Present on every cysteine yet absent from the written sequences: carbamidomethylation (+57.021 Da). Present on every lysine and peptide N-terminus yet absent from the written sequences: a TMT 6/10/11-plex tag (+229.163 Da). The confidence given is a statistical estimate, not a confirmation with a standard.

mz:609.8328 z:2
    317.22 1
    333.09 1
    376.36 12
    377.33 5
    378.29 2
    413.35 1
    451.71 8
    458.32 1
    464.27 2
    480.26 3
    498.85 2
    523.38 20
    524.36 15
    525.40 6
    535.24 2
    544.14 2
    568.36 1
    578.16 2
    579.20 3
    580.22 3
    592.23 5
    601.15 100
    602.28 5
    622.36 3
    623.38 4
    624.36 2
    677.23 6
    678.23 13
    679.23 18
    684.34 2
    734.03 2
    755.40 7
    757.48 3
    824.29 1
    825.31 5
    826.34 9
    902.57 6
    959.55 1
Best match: DLPEAFGQL 85%
Modifications: only the fixed ones; Molecular formula: C53[13C]4H88N11[15N]O17; Monoisotopic mass: 1217.6495 Da; Error: +1.3 ppm; Intensity explained: 41%; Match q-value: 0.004; Source protein: Pyruvate, phosphate dikinase (PPDK, A0SNX6); Measured neutral mass: 1217.651 Da; Termini: one end was not made by the enzyme; Residues whose order the peaks leave open: D1-E4, Q8-L9
Marked peaks:
464.27	y4
601.15	precursor-H2O^2
684.34	b4
755.40	b5
902.57	b6
959.55	b7

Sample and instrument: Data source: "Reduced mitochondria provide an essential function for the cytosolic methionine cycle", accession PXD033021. Source species: Paratrimastix pyriformis. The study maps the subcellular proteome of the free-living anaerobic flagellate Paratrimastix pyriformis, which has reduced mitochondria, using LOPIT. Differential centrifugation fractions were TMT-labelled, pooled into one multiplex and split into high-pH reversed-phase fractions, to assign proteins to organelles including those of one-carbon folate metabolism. Recorded for this sample: material: cells; tmt channels: differential centrifugation subcellular fractions (LOPIT). Digestion of the proteins employed trypsin. How were the spectra acquired? On Orbitrap Fusion, using CID. Fragment m/z values are accurate only to about 0.5.